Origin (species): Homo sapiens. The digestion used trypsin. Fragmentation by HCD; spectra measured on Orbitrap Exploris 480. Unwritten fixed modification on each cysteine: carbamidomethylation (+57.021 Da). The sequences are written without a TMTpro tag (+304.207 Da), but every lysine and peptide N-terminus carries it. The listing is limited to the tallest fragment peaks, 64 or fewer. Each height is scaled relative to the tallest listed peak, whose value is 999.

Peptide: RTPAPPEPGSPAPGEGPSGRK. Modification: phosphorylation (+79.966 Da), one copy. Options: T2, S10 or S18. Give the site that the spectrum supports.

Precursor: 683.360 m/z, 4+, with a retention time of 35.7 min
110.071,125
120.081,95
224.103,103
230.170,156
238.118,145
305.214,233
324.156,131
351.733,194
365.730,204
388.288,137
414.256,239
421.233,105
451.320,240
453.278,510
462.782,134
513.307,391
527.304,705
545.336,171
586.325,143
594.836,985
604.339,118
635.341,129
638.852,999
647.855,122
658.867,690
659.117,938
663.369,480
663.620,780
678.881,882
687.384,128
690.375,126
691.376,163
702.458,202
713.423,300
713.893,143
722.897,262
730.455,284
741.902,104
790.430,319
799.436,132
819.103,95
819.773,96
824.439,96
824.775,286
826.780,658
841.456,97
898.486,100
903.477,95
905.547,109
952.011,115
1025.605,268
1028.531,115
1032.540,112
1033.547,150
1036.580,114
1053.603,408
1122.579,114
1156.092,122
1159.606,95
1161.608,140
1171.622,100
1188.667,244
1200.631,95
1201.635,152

It sits on S10: RTPAPPEPGS[Phospho]PAPGEGPSGRK. Evidence: b7^2+ at 527.304, b4 at 730.455 and b7 at 1053.603. Fits S10. Does not fit T2. With the modification on S10 there is a fit to y6^2+ at 453.278, y9^2+ at 594.836 and y11^2+ at 678.881; with it on S18 there is not.

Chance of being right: 0.99
Fragment assignments:
305.214,cleaved tag
324.156,internal-PPE
365.730,b4^2+
414.256,b5^2+
451.320,y1
453.278,y6^2+
462.782,b6^2+
527.304,b7^2+
545.336,b2-NH3
586.325,y9-NH3^2+
594.836,y9^2+
604.339,b9^2+
638.852,b10-H3PO4^2+
658.867,precursor-H3PO4^4+
659.117,precursor-H3PO4^4+ isotope
678.881,y11^2+
687.384,b11-H3PO4^2+
702.458,a4
713.423,b4-NH3
722.897,b12-H3PO4^2+
730.455,b4
741.902,y13-H3PO4^2+
790.430,y14-H3PO4^2+
903.477,y16-H3PO4^2+
905.547,y6
952.011,y17-H3PO4^2+
1025.605,a7
1036.580,b7-NH3
1053.603,b7
1188.667,y9